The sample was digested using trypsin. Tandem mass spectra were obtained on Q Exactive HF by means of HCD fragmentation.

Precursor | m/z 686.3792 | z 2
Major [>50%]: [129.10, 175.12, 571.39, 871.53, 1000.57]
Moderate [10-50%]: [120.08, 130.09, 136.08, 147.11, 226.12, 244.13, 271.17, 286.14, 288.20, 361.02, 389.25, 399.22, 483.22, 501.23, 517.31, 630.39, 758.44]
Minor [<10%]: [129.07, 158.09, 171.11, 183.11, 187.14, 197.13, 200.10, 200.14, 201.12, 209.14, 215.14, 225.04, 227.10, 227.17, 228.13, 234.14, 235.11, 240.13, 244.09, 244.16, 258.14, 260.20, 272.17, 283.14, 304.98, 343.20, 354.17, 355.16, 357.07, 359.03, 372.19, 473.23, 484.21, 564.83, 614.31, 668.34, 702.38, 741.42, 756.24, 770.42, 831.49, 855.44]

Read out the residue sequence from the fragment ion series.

Since the precursor at m/z 686.3792 has charge 2+, its neutral mass is 1370.744 Da.

In the y series, reading runs from the C-terminus and begins at water plus a proton (19.018):
y1 175.12: +156.10 = R
y2 288.20: +113.08 = L/I
y3 389.25: +101.05 = T
y4 517.31: +128.06 = Q
y5 630.39: +113.08 = L/I
y6 758.44: +128.05 = Q
y7 871.53: +113.09 = L/I
y8 1000.57: +129.04 = E
From the last y ion to the intact peptide (MH+): 371.18 = a gap, not read here

Stepping through the b ions from the N-terminus, beginning from a proton (1.007):
b(n) 129.07: +128.06 = perhaps Q, or A + G (order unknown)
b(n) 244.09: +115.02 = D
b(n) 372.19: +128.10 = K
b(n) 501.23: +129.04 = E
b(n) 614.31: +113.08 = L/I
b(n) 855.44: +241.13 = perhaps L/I + Q (order unknown)

Together the steps give <128.06>DKELQLQTLR, with each open stretch written as its mass. Mass does not tell L from I, so L stands for either.

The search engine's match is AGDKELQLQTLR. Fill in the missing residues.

128.06 = AG (calculated 128.059)
Peptide mass: 1370.752 Da (calculated).

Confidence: very high, 99%
Assigned peaks: y1 (175.12), y2 (288.20), y3 (389.25), y4 (517.31), y5 (630.39), y6 (758.44), y7 (871.53), y8 (1000.57), y9^2 (564.83), b2 (129.07), b3 (244.09), b4 (372.19), b5 (501.23), b6 (614.31), b8 (855.44), y1-17 (158.09), y2-17 (271.17), y6-17 (741.42), b4-18 (354.17), b4-17 (355.16), b5-18 (483.22), a5 (473.23), internal-TL-28 (187.14), internal-TL-18 (197.13), internal-TL (215.14), internal-KE-18 (240.13), internal-DK (244.13), internal-KE (258.14), internal-LQT (343.20)